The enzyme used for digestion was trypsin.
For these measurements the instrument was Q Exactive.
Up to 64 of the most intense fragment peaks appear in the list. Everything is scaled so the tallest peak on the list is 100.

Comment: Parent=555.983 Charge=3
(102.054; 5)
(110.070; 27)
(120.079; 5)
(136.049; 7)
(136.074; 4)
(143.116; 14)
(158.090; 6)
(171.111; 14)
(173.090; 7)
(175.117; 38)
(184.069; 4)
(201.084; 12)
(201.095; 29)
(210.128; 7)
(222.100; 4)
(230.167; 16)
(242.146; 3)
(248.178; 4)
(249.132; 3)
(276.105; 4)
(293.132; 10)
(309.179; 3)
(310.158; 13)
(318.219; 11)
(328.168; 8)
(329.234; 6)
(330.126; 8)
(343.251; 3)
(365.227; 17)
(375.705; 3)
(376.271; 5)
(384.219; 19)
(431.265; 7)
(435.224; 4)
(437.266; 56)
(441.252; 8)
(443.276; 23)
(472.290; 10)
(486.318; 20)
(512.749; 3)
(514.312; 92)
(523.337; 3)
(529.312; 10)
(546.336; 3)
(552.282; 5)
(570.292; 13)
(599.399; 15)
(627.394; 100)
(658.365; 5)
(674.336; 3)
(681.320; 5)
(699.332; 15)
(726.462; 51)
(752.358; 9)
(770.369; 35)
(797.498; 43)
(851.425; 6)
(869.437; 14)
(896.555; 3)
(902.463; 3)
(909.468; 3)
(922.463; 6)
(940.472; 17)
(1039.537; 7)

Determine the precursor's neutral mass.
1664.927 Da, where the mass equals 3 times (m/z − 1.00728).

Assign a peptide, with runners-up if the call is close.
(+229.16)-VNAIVAVAEELH(+15.99)R 0.90

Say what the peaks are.
627.394 b4, 514.312 b3, 726.462 b5, 797.498 b6, 175.117 y1, 770.369 y6, 110.070 imm H, 443.276 b2, 486.318 a3, 940.472 y8, 230.167 whole tag, 699.332 y5, 599.399 a4, 869.437 y7, 143.116 int VA-CO, 171.111 int VA, 310.158 y2-H2O, 570.292 y4, 201.084 int AE, 752.358 y6-H2O, 441.252 y3, 330.126 int AEE, 328.168 y2, 1039.537 y9, 173.090 int AE-CO, 922.463 y8-H2O, 158.090 y1-NH3, 329.234 b1, 851.425 y7-H2O, 552.282 y4-H2O, 681.320 y5-H2O, 102.054 imm E, 435.224 y7++, 242.146 int AVA